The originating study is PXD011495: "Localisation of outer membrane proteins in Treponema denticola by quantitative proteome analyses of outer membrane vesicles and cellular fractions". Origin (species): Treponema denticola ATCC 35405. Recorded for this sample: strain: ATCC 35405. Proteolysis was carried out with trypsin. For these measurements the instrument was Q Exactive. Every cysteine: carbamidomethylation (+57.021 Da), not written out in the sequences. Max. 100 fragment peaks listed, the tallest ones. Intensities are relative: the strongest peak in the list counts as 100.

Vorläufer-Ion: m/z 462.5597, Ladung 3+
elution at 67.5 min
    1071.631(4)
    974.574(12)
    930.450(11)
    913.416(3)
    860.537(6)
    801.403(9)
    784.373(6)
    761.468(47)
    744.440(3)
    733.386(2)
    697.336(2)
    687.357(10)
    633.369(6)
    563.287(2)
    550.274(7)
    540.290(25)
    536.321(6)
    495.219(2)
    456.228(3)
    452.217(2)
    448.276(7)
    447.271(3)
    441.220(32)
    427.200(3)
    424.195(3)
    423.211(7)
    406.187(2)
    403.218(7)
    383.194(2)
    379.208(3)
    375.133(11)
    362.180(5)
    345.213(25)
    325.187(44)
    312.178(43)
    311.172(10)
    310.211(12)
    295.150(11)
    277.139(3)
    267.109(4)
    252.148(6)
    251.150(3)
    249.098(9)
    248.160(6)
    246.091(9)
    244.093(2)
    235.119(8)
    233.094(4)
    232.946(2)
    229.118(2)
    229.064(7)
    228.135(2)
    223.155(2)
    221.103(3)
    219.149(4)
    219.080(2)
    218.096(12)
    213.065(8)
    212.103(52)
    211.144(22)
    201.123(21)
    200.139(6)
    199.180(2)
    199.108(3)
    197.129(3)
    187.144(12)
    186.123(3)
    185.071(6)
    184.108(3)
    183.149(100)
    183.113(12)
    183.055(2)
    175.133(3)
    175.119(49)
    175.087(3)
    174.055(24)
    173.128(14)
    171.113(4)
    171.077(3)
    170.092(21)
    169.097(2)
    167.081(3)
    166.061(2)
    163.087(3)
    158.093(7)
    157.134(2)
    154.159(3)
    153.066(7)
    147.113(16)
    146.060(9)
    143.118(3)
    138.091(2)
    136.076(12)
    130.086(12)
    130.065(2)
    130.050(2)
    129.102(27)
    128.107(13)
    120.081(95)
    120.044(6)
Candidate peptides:
1) (+26.02)-AINMENFVEHR	highly likely
Modified residues: an acetaldehyde adduct on the N-terminus
Mass error: +1.1 ppm
Bonds covered: 9 of 10
Species: Treponema denticola
Order not fixed by the main ion series: A1-I2
Peak assignments: 175.119 is y_1 | 312.178 is y_2 | 441.220 is y_3 | 540.290 is y_4 | 687.357 is y_5 | 801.403 is y_6 | 930.450 is y_7 | 211.144 is b_2 | 325.187 is b_3 | 456.228 is b_4 | 158.093 is y_1-17 | 295.150 is y_2-17 | 423.211 is y_3-18 | 424.195 is y_3-17 | 784.373 is y_6-17 | 913.416 is y_7-17 | 183.149 is a_2 | 200.139 is int(IN-28) | 201.123 is int(VE-28) | 218.096 is int(NM-28) | 228.135 is int(IN) | 229.118 is int(VE) | 244.093 is int(EN) | 246.091 is int(NM) | 249.098 is int(EH-18) | 267.109 is int(EH) | 375.133 is int(NME) | 120.081 is imm(F)